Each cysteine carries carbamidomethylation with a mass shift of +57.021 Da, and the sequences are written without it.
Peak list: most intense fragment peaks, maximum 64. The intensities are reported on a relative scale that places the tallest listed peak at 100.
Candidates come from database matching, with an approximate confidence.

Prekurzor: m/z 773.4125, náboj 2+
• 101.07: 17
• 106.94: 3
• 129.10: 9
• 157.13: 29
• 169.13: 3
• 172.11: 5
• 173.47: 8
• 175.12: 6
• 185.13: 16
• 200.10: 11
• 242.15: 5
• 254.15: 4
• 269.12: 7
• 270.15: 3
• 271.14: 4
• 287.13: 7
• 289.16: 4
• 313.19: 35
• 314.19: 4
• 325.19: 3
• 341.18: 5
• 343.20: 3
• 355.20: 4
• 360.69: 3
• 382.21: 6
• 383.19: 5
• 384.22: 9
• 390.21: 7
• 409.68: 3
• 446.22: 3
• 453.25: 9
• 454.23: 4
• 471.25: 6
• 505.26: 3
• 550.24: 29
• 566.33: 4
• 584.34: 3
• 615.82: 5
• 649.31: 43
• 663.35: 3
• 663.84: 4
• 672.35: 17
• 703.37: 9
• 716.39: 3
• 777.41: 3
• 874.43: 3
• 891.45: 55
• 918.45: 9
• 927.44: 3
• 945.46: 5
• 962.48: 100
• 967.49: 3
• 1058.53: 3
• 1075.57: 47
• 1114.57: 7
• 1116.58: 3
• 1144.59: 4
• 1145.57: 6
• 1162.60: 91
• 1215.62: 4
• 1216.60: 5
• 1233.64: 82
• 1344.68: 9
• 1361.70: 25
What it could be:
1. AIQASLAK[GG]VCTNR, very high
Theoretical neutral mass: 1544.8093 Da
Matched intensity: 84%
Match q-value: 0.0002
From protein: ATP-binding cassette sub-family B member 6 (Abcb6, Q9DC29)
Taxon: Mus musculus
Order not shown by the fragments: A1-I2
Peak annotations:
175.12	y1
289.16	y2
390.21	y3
550.24	y4
649.31	y5
891.45	y6
446.22	y6^2
962.48	y7
1075.57	y8
1162.60	y9
1233.64	y10
1361.70	y11
185.13	b2
313.19	b3
384.22	b4
471.25	b5
584.34	b6
945.46	y7-17
1058.53	y8-17
1144.59	y9-18
1145.57	y9-17
1215.62	y10-18
1216.60	y10-17
672.35	y11-18^2
453.25	b5-18
454.23	b5-17
566.33	b6-18
157.13	a2
172.11	int QA-28
200.10	int QA
242.15	int IQ
269.12	int QAS-18
287.13	int QAS
343.20	int ASLA
101.07	immonium Q

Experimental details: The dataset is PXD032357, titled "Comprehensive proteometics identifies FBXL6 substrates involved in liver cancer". The sample is from Mus musculus. Conditions of this sample: material: liver tissue; health: hepatocellular carcinoma. Digestion protease: trypsin. Data were collected with HCD fragmentation on Orbitrap Fusion.